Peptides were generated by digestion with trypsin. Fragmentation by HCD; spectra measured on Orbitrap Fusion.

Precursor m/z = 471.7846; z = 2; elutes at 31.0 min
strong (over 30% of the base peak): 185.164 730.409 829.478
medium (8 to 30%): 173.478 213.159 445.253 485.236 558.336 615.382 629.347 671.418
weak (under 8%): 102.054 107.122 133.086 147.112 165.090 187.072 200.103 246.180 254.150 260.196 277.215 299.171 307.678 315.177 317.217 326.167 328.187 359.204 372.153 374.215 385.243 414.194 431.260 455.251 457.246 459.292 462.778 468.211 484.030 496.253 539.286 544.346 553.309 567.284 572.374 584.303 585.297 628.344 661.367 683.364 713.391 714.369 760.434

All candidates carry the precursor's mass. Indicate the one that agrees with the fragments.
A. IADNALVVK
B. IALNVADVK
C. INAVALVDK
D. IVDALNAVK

Candidate D. Matches (b and y ions) = 5 for A, 3 for B, 3 for C and 10 for D.

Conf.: 99%
Peak identities:
* 147.112 = y(1)
* 246.180 = y(2)
* 317.217 = y(3)
* 431.260 = y(4)
* 544.346 = y(5)
* 615.382 = y(6)
* 730.409 = y(7)
* 829.478 = y(8)
* 213.159 = b(2)
* 328.187 = b(3)
* 713.391 = y(7)-NH3
* 185.164 = a(2)
* 462.778 = prec-H2O++
* 187.072 = internal DA
* 299.171 = internal ALN
* 414.194 = internal DALN
Apparently also in the isolation window: ASILLAAQR (2+, m/z 471.79): y(3) 374.215, b(4) 385.243, y(4) 445.253, y(5) 558.336, y(6) 671.418